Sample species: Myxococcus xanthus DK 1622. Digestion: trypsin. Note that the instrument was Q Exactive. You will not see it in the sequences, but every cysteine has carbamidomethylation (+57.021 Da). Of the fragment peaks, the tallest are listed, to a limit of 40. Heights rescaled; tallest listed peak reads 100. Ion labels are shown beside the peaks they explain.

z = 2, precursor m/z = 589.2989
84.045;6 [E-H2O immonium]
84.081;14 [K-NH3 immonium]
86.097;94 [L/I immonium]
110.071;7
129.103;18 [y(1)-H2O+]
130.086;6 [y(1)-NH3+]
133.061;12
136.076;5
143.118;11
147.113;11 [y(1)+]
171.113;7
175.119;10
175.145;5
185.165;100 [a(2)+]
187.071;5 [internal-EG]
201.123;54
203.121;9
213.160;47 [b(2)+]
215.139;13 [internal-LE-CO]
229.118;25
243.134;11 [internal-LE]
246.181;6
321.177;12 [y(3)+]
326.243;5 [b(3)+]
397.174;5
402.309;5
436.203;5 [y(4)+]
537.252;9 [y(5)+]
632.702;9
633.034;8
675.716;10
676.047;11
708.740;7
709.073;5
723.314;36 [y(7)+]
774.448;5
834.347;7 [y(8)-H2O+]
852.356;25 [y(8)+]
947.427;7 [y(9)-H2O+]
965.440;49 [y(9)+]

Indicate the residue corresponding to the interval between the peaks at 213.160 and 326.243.
The peaks are 113.083 apart, matching leucine or isoleucine (L/I) with residue mass 113.084.

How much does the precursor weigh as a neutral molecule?
1176.583 Da, found by subtracting 1.00728 from the m/z and multiplying the difference by 2.

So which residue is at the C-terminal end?
K, lysine.

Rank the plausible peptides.
VILEGETDSSK, 0.99